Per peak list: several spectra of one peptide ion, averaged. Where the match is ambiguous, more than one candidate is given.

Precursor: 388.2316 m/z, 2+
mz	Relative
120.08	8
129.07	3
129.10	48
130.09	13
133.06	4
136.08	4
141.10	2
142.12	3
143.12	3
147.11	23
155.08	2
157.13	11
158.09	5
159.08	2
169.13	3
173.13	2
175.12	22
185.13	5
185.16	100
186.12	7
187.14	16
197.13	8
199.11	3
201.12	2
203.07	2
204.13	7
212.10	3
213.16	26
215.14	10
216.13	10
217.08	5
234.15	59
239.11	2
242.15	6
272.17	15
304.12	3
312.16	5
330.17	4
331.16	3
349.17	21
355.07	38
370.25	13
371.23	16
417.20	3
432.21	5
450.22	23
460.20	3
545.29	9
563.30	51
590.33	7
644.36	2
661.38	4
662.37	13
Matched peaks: y1+ = 147.11 | y2+ = 234.15 | y3+ = 349.17 | y4+ = 450.22 | y5+ = 563.30 | y6+ = 662.37 | b2+ = 213.16 | y1-H2O+ = 129.10 | y1-NH3+ = 130.09 | y2-H2O+ = 216.13 | y3-H2O+ = 331.16 | y4-H2O+ = 432.21 | y5-H2O+ = 545.29 | y6-H2O+ = 644.36 | a2+ = 185.16 | internal-LT-CO = 187.14 | internal-LT-H2O = 197.13 | internal-DS = 203.07 | internal-LT = 215.14 | internal-TD = 217.08 | internal-TDS = 304.12 | internal-LTD-H2O = 312.16 | internal-LTD = 330.17 | internal-LTDS = 417.20
Peptide: LVLTDSK
Reliability: confident
Could also be: n/a
Modified residues: none
Formula: C34H62N8O12
Intensity explained: 69%
Backbone bonds with an ion: 6 of 6
Order not shown by the fragments: none

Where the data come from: The sample originates from Escherichia coli. Ion dissociation was performed by HCD.